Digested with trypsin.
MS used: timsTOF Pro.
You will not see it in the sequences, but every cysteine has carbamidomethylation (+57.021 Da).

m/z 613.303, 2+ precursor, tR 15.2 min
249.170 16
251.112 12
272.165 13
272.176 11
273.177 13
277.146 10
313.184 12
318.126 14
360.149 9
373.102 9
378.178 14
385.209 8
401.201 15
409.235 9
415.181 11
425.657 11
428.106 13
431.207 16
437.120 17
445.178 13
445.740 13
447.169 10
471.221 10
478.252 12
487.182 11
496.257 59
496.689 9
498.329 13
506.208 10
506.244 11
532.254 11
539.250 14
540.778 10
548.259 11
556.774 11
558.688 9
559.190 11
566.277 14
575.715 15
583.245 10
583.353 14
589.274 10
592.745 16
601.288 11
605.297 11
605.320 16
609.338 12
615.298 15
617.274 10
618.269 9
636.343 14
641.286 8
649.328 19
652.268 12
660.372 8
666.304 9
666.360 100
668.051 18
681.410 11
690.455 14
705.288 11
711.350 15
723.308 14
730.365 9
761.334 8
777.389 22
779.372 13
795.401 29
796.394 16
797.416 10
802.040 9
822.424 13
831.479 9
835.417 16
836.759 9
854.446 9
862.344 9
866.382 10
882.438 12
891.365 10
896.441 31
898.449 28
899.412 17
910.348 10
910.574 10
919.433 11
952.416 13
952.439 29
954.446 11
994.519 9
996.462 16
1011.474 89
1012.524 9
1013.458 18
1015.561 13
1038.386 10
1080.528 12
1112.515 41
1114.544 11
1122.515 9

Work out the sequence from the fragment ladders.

The precursor at m/z 613.303 with charge 2+ has a neutral mass of 1224.591 Da.

y ladder as read from the C-terminus, with water plus a proton (19.018) as the base:
y2 272.176: +253.158 = tentatively P + R, order unknown
y3 409.235: +137.059 = H
y4 496.257: +87.022 = S
y5 609.338: +113.081 = L/I
y6 666.360: +57.022 = G
y7 795.401: +129.041 = E
y8 896.441: +101.040 = T
y9 1011.474: +115.033 = D
y10 1112.515: +101.041 = T
Step from the last y ion to MH+: 113.08 = L/I

b-ion ladder, read starting at the N-terminus, from a single proton (1.007):
b? 431.207: +430.200 = an unread stretch
b? 617.274: +186.067 = tentatively W, or A + D, or E + G, order unknown
b? 730.365: +113.091 = L/I
b? 954.446: +224.081 = tentatively H + S, order unknown
The whole peptide (MH+ - H2O) lies 253.14 above the last b ion, matching tentatively P + R, order unknown

These singly charged ions give only part of the sequence: LTDTEGLSH{253.158}. L stands for leucine or isoleucine, which have the same mass.

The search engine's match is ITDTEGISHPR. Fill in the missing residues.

The gap of 253.158 is PR, calculated 253.154.
Whole peptide: calculated 1224.610 Da, measured 1224.591.

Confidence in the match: 0.99
What each peak is: 272.176 -> y2 +PR; 409.235 -> y3 +H; 496.257 -> y4 +S; 609.338 -> y5 +I; 666.360 -> y6 +G; 795.401 -> y7 +E; 896.441 -> y8 +T; 1011.474 -> y9 +D; 506.244 -> y9 2+; 1112.515 -> y10 +T; 556.774 -> y10 2+; 431.207 -> b4; 617.274 -> b6 +EG; 730.365 -> b7 +I; 954.446 -> b9 +SH; 478.252 -> y4-H2O; 649.328 -> y6-NH3; 777.389 -> y7-H2O; 548.259 -> y10-NH3 2+; 589.274 -> a6; 318.126 -> int TDT; 401.201 -> int TEGI; 447.169 -> int TDTE